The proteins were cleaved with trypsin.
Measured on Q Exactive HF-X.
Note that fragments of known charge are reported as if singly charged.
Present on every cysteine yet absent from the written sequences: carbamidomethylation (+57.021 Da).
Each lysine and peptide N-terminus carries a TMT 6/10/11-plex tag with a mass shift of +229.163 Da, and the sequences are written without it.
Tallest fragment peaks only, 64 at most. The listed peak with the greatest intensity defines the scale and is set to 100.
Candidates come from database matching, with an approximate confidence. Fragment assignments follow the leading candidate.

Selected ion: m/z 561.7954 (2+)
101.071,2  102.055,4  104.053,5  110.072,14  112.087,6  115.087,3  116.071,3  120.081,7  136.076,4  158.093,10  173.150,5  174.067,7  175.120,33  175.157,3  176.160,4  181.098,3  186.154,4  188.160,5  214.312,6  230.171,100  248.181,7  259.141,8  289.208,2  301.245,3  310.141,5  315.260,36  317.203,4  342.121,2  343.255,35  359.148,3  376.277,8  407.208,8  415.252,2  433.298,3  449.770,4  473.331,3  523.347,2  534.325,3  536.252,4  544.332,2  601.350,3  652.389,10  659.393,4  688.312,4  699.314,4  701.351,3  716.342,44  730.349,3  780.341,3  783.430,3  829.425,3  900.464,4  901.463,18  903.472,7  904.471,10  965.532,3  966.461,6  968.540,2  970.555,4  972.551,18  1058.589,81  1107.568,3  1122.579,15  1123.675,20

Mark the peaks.
175.120: y1
407.208: y3
536.252: y4
780.341: y6
343.255: b1
158.093: y1-NH3
259.141: y2-NH3
716.342: y6-CH4SO
523.347: b3-CH4SO
652.389: b4-CH4SO
783.430: b5-CH4SO
829.425: b5-H2O
315.260: a1
102.055: E immonium
104.053: M immonium
112.087: R-NH3 immonium
230.171: intact tag

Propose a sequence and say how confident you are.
{"IPM[Oxidation]EMTR": "95%"}